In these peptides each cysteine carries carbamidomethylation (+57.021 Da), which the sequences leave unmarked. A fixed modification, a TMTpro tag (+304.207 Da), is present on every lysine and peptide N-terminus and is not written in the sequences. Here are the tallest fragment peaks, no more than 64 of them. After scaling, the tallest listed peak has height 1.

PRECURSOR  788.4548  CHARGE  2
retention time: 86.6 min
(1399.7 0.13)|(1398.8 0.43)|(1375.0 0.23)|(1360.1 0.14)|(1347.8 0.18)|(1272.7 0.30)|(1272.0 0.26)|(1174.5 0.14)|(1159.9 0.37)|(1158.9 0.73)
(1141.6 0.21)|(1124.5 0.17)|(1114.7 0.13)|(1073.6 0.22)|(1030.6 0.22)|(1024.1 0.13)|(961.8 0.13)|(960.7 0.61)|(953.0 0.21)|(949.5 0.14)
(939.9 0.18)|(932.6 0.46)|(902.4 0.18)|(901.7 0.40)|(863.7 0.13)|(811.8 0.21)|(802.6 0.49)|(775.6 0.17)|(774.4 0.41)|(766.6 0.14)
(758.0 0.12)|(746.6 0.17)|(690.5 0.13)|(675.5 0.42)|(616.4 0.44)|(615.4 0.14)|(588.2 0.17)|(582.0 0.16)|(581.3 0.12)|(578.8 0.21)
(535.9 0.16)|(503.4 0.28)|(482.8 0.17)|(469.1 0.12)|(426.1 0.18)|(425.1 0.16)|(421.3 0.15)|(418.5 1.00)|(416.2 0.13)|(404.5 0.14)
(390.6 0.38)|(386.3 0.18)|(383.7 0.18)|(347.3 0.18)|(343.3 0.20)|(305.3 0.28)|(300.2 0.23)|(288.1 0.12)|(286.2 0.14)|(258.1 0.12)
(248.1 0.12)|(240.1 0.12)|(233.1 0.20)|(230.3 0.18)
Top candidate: IQEVGEITNLR
Probability correct: 0.99
Modified residues: only the fixed ones
Formula: C62[13C]7H119N17[15N]2O22
Calculated mass: 1574.8953 Da
Precursor mass error: -0.1 ppm
Share of listed intensity explained: 46%
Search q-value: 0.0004
Protein's organism: Homo sapiens
Residues the ladder does not order: G5-E6, L10-R11
Marked peaks: [(288.1, "y2"), (390.6, "a1"), (418.5, "b1"), (503.4, "y4"), (616.4, "y5"), (675.5, "b3"), (746.6, "a4"), (774.4, "b4"), (775.6, "b4 M+1"), (802.6, "y7"), (901.7, "y8"), (960.7, "b6"), (961.8, "b6 M+1"), (1030.6, "y9"), (1073.6, "b7"), (1141.6, "y10-NH3"), (1158.9, "y10"), (1159.9, "y10 M+1"), (1174.5, "b8")]

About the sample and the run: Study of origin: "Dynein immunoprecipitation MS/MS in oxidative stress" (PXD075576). Organism of origin: Homo sapiens. The study examines how oxidative stress triggers dynein-driven perinuclear clustering of organelles and whether this changes dynein's protein interactions. Dynein was immunoprecipitated from human cells under oxidative stress and control conditions, and co-precipitated proteins were quantified by TMT multiplexing. Digest: trypsin. Acquisition details: instrument Orbitrap Eclipse, fragmentation HCD. MS2 resolution: low (0.5 m/z tolerance).